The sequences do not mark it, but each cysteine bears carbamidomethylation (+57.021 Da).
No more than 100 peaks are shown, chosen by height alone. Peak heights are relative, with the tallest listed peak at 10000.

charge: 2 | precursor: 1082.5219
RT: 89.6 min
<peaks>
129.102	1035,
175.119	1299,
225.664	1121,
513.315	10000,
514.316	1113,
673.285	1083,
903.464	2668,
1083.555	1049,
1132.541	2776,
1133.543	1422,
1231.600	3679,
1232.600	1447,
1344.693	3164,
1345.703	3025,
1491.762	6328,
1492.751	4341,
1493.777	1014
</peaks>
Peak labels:
175.12: y1 +R
513.32: y4 +PLQ
903.46: y7 +FQD
1132.54: y9 +ND
1231.60: y10 +V
1344.69: y11 +L
1491.76: y12 +F
673.29: b7
514.32: y4 13C
1133.54: y9 13C
1232.60: y10 13C
1345.70: y11 13C
Rank 1: SADDANVFLVNDFQDPLQR
Assignment confidence: 90%
Molecular formula: C94H142N26O33
Matched intensity: 82%
Bonds covered: 7 of 18
Organism: Solanum lycopersicum

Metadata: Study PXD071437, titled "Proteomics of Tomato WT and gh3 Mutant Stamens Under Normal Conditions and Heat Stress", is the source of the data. Organism(s): Solanum lycopersicum. Sample conditions: strain: Micro-Tom; material: stamens from 10 mm floral buds. Protease for the digest: trypsin. The experiment used Q Exactive as its mass spectrometer.